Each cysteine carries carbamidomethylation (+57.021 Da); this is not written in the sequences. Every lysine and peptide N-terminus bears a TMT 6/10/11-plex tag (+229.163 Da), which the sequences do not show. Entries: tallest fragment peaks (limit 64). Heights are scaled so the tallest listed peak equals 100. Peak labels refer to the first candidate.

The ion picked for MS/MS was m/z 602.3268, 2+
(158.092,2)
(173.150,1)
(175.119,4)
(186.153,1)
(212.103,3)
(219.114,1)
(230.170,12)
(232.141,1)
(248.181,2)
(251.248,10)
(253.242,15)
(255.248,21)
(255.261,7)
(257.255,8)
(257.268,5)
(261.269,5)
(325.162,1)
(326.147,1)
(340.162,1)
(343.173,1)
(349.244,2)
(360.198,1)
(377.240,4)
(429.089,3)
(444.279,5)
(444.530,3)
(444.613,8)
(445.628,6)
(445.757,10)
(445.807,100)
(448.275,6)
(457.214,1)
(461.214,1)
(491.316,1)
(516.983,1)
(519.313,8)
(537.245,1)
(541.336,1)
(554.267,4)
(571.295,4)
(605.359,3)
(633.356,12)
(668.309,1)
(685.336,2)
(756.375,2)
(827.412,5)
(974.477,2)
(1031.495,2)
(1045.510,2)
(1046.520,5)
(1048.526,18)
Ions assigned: 158.09 [y1-NH3]; 175.12 [y1]; 230.17 [tag ion]; 232.14 [y2]; 343.17 [y6++]; 349.24 [a1]; 360.20 [y3]; 377.24 [b1]; 448.28 [b2]; 457.21 [y4-NH3]; 491.32 [a3]; 519.31 [b3]; 554.27 [y5-NH3]; 571.30 [y5]; 605.36 [a4]; 633.36 [b4]; 668.31 [y6-NH3]; 685.34 [y6]; 756.38 [y7]; 827.41 [y8]
Possible sequences:
  FAANPNQGR - 0.99
Modifications: only the fixed ones
Error: +2.6 ppm
Share of listed intensity explained: 23%
Cleavages seen: 7 of 8
Order not shown by the fragments: P5-N6

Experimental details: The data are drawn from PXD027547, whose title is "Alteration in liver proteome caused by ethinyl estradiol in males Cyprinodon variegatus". In terms of species, the sample is from Cyprinodon variegatus. Sample conditions: run type: fraction series; material: liver; sex: male; TMT mix: 5 ethinyl estradiol 100 ng/L pools and 5 solvent control (DMSO) pools; time: 7 days exposure. The proteins had been digested by trypsin. Spectra from LTQ Orbitrap Elite.